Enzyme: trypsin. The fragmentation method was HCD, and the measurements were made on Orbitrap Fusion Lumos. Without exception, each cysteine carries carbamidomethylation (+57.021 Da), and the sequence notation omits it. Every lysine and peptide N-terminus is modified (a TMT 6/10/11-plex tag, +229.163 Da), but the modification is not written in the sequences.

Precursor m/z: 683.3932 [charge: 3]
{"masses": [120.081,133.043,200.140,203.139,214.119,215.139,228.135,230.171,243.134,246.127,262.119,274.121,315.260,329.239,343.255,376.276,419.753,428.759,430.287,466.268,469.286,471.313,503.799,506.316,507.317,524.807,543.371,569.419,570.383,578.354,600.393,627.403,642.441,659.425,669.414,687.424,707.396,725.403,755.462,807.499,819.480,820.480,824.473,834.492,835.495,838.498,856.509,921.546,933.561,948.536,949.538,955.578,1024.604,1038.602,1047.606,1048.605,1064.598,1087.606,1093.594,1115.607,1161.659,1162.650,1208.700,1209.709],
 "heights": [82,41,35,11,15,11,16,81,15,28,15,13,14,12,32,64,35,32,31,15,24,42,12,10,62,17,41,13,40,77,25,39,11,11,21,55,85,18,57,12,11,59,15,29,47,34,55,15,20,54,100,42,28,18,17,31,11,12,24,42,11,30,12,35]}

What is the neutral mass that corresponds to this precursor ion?
2047.158 Da, the result of (m/z minus 1.00728) times 3.

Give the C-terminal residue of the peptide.
K = lysine.

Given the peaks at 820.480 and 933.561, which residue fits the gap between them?
The peaks are 113.081 apart, matching leucine or isoleucine (L/I) with residue mass 113.084.

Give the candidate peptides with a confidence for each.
{"IQVGQTVCILEAMK": "almost certain"}

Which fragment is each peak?
707.396 = y_4+; 230.171 = intact tag; 578.354 = y_3+; 376.276 = y_1+; 507.317 = y_2+; 820.480 = y_5+; 755.462 = b_5+; 856.509 = b_6+; 955.578 = b_7+; 471.313 = b_2+; 1115.607 = b_8+; 133.043 = immonium C(cam); 570.383 = b_3+; 627.403 = b_4+; 838.498 = b_6-H2O+; 343.255 = b_1+; 1093.594 = y_7+; 933.561 = y_6+; 315.260 = a_1+; 1087.606 = a_8+
Apparently also in the isolation window: VTLVGYEK, 2+, precursor 683.92. Ions: 430.287 = b_2+; 543.371 = b_3+; 642.441 = b_4+; 725.403 = y_4+; 824.473 = y_5+; 1038.602 = y_7+